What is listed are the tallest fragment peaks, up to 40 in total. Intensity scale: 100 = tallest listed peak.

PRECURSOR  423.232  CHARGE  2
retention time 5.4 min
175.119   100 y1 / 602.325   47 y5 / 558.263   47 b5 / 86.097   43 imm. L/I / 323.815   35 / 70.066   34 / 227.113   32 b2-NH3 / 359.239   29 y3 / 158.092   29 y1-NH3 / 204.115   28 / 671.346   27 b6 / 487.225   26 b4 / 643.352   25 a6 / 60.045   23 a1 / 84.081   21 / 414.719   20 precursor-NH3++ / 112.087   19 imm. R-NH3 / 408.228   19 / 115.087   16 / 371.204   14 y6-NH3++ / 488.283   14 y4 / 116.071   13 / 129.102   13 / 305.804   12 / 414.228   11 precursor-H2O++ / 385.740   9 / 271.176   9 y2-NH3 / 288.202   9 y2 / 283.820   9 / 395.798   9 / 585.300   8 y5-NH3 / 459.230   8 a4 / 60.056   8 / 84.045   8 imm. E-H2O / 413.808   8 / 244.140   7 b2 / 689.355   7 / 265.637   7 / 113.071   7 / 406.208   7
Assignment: SRNEAIR
Estimated probability: 0.50
Other candidates: SRNEALR - 0.50
The sequence fits with Ile and with Leu.
Precursor neutral mass: 844.449 Da

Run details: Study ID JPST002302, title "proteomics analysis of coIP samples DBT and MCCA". Sampled organism(s): Mus musculus. Recorded for this sample: treatment: IgG control pull-down. Digestion enzyme: trypsin. Instrument used: Q Exactive. Fragmentation used: HCD.